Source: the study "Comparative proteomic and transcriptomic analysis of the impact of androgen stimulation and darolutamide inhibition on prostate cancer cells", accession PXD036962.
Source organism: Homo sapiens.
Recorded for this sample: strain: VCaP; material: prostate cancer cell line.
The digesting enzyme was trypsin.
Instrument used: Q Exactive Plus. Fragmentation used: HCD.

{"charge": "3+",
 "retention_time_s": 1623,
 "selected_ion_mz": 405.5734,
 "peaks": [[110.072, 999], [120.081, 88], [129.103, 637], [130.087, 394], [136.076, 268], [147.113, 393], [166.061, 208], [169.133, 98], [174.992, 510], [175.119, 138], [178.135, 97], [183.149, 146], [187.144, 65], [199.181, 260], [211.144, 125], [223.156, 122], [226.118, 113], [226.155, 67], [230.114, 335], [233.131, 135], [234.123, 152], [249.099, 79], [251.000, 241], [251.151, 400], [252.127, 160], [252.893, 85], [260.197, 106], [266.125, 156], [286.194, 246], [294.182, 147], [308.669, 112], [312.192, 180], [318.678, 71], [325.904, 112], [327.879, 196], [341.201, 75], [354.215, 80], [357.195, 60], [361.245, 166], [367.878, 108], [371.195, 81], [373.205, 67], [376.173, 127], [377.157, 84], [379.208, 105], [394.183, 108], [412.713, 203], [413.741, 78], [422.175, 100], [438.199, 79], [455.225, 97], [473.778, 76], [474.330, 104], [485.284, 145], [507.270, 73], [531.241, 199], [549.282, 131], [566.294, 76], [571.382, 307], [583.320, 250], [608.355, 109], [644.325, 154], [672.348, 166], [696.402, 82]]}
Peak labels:
  147.113 y1 +K
  260.197 y2 +L
  361.245 y3 +T
  474.330 y4 +L
  571.382 y5 +P
  286.194 y5^2+
  367.878 y9^3+
  251.151 b2 +LH
  379.208 b3 +Q
  507.270 b4 +Q
  644.325 b5 +H
  371.195 b6^2+ +P
  129.103 y1-H2O
  130.087 y1-NH3
  473.778 y8-H2O^2+
  223.156 a2
  294.182 internal PLT-H2O
  312.192 internal PLT
  394.183 internal HQQ
  531.241 internal HQQH
  110.072 immonium H
Interpretation: LHQQHPLTLK (firm, 99%)
Chemical formula: C55H91N17O14
Monoisotopic mass: 1213.6931 Da
Mass error: +4.3 ppm
From protein: Protein kinase C zeta type (PRKCZ, Q05513)
Position in protein: 50-59
Order not shown by the fragments: none